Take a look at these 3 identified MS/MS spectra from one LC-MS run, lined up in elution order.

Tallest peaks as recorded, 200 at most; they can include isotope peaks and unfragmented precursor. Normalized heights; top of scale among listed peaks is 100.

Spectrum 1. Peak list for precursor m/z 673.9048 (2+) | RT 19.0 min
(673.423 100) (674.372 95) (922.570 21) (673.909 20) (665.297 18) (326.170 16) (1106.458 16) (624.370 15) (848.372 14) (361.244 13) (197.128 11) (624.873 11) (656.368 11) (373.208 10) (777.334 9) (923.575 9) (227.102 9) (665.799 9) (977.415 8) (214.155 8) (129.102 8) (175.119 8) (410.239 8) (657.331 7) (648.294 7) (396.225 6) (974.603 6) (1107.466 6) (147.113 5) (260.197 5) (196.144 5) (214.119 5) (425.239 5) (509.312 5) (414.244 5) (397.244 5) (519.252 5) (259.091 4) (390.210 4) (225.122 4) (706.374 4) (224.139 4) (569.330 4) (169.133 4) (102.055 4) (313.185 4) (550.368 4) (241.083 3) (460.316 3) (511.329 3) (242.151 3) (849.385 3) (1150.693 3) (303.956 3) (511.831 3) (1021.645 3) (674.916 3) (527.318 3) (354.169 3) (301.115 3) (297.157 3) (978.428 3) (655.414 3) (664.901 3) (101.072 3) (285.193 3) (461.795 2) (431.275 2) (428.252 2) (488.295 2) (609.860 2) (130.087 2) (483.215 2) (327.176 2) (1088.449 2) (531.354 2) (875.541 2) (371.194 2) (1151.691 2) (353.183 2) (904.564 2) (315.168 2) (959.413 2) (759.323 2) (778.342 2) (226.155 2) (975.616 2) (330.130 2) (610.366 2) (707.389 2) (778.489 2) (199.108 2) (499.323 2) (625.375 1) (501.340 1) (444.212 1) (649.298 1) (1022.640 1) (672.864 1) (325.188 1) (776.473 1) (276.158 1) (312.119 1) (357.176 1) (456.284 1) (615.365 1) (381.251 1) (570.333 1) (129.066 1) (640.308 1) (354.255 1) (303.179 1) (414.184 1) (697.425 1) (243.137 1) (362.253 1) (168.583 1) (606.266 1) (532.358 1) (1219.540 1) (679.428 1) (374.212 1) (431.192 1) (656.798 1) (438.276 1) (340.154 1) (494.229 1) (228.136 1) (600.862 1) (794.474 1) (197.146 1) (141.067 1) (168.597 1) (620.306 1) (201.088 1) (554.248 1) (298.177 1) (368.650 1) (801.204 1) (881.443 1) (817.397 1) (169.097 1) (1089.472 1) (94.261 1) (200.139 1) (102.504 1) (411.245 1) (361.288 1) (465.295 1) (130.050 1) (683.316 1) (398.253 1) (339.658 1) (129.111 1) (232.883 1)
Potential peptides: {"VPEVPKKPVPEK": 0.99}
Chemical formula: C63H107N15O17; Calculated monoisotopic mass: 1345.7969 Da; Error: -1.4 ppm; Neutral mass: 1345.795 Da
Fragment annotation: 102.06 Imm-E | 129.10 y1-H2O | 130.09 y1-NH3 | 147.11 y1 | 169.13 a2 | 197.13 b2 | 276.16 y2 | 298.18 a3 | 326.17 b3 | 327.18 b3 isotope | 373.21 y3 | 374.21 y3 isotope | 397.24 a4 | 425.24 b4 | 438.28 b8++ | 461.80 y8++ | 511.33 y9++ | 511.83 y9++ isotope | 527.32 b10-H2O++ | 550.37 int PKKPV | 569.33 y5 | 570.33 y5 isotope | 600.86 b11++ | 615.37 y11-H2O++ | 624.37 y11++ | 624.87 y11++ isotope | 625.38 y11++ 2nd isotope | 664.90 precursor-H2O++ | 673.91 precursor++ | 679.43 y6-H2O | 697.43 y6 | 778.49 b7 | 875.54 b8 | 904.56 y8-H2O | 922.57 y8 | 923.58 y8 isotope | 974.60 b9 | 1021.65 y9 | 1022.64 y9 isotope | 1150.69 y10 | 1151.69 y10 isotope

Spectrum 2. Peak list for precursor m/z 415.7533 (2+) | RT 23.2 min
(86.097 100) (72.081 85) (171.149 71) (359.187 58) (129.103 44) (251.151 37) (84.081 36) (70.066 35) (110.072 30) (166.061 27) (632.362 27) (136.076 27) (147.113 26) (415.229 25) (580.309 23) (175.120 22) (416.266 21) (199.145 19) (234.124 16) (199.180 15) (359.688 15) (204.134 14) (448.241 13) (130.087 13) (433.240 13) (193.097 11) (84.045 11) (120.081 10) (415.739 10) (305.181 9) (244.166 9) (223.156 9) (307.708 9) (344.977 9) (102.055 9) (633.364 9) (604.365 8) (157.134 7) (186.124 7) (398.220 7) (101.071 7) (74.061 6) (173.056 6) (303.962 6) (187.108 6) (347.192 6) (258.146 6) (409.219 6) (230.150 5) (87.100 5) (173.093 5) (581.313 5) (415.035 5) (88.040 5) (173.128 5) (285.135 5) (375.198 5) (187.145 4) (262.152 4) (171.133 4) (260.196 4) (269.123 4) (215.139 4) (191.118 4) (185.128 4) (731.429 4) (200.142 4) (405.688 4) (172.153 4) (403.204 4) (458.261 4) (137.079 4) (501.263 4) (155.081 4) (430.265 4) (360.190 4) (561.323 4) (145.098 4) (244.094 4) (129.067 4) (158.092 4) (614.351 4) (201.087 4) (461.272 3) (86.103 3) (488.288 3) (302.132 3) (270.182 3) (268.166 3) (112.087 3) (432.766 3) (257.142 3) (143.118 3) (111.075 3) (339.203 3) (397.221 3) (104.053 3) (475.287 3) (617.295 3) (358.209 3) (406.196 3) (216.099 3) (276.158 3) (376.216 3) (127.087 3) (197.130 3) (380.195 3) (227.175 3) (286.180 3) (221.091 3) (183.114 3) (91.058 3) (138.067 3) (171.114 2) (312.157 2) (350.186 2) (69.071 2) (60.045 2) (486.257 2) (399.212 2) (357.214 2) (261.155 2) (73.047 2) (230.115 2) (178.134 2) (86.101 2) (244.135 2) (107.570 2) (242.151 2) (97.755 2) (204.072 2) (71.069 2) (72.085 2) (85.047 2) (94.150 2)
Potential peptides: {"VVAITAEK": 0.99}
Chemical formula: C37H67N9O12; Calculated monoisotopic mass: 829.4909 Da; Error: +1.4 ppm; Neutral mass: 829.492 Da
Fragment annotation: 72.08 Imm-V | 74.06 Imm-T | 84.05 Imm-E-H2O | 84.08 Imm-K-NH3 | 85.05 Imm-E-H2O isotope | 86.10 Imm-L/I | 87.10 Imm-L/I isotope | 102.06 Imm-E | 129.10 y1-H2O | 130.09 y1-NH3 | 147.11 y1 | 171.15 a2 | 172.15 a2 isotope | 199.15 b2 | 258.15 y2-H2O | 270.18 b3 | 276.16 y2 | 347.19 y3 | 357.21 y7-H2O++ | 448.24 y4 | 561.32 y5 | 614.35 y6-H2O | 632.36 y6 | 633.36 y6 isotope | 731.43 y7
Probably co-isolated: IHFGATGK (2+, m/z 415.73): 204.13 y2 | 251.15 b2 | 305.18 y3 | 398.22 b3 | 433.24 y5 | 580.31 y6

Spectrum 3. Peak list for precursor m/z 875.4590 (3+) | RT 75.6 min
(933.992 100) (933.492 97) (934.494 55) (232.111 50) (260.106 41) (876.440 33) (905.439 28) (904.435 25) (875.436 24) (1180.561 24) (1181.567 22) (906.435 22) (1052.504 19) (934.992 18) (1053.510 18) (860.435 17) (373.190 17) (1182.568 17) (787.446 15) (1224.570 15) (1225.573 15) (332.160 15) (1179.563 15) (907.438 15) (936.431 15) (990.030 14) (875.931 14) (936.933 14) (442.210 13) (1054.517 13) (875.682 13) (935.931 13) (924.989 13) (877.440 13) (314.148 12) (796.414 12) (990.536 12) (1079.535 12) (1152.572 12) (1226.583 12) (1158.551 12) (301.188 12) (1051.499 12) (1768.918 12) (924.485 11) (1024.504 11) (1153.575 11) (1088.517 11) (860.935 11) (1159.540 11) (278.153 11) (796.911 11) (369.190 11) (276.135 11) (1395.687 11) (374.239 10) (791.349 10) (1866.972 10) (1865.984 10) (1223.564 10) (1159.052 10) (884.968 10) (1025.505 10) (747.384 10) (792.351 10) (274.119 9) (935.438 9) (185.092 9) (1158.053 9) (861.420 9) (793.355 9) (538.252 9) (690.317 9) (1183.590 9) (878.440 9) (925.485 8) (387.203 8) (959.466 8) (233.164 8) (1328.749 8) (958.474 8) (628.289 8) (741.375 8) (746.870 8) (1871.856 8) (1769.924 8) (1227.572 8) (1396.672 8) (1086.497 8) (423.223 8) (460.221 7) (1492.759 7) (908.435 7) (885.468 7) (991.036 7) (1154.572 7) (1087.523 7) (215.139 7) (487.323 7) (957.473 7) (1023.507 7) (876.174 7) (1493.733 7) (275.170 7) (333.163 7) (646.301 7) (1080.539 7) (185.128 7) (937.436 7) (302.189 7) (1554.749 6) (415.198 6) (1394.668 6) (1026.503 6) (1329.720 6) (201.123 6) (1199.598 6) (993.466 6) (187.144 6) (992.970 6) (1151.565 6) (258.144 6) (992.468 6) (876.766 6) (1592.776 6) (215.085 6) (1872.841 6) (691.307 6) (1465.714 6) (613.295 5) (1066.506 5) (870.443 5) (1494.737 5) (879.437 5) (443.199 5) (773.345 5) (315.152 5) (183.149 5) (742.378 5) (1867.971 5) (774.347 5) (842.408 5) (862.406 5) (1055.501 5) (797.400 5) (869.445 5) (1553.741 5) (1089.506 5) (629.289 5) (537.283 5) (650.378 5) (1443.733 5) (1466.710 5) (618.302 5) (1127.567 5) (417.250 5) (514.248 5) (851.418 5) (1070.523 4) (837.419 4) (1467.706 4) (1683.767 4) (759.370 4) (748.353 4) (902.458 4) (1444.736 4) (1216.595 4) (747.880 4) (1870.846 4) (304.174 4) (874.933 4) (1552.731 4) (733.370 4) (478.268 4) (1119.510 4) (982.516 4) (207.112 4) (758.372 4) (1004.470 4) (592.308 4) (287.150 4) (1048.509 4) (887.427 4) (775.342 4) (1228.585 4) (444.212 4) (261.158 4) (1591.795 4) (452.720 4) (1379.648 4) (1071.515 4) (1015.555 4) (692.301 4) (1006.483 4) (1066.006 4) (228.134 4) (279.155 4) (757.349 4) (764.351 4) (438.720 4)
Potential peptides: {"C(cam)VLSWLPPLDDGGAKIDHYIVQK": 0.99}
Chemical formula: C120H186N30O34S; Calculated monoisotopic mass: 2623.3468 Da; Error: +3.2 ppm; Neutral mass: 2623.355 Da
Fragment annotation: 232.11 a2 | 258.14 y2-NH3 | 260.11 b2 | 275.17 y2 | 369.19 int LSW-H2O | 373.19 b3 | 374.24 y3 | 387.20 int LSW | 423.22 int PPLD | 442.21 b4-H2O | 460.22 b4 | 487.32 y4 | 538.25 int PPLDD | 618.30 a5 | 628.29 b5-H2O | 629.29 b5-H2O isotope | 646.30 b5 | 650.38 y5 | 741.38 b6-H2O | 742.38 b6-H2O isotope | 787.45 y6 | 869.45 precursor-H2O+++ | 884.97 y16++ | 885.47 y16++ isotope | 924.49 y17-H2O++ | 924.99 y17-H2O++ isotope | 925.49 y17-H2O++ 2nd isotope | 933.49 y17++ | 933.99 y17++ isotope | 934.49 y17++ 2nd isotope | 934.99 y17++ 3rd isotope | 990.03 y18++ | 990.54 y18++ isotope | 991.04 y18++ 2nd isotope | 1015.56 y8 | 1591.80 b15-H2O | 1592.78 b15-NH3 | 1768.92 y16 | 1769.92 y16 isotope | 1865.98 y17 | 1866.97 y17 isotope | 1867.97 y17 2nd isotope

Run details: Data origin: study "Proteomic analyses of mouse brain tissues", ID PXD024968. The biological source of the sample is Mus musculus. Tissue proteins run briefly into an SDS-PAGE gel, single band excised, trypsin digested; label-free shotgun LC-MS/MS on a Q Exactive HF; Mascot search against mouse SwissProt. For digestion, trypsin was used. Fragmentation: HCD; instrument: Q Exactive HF.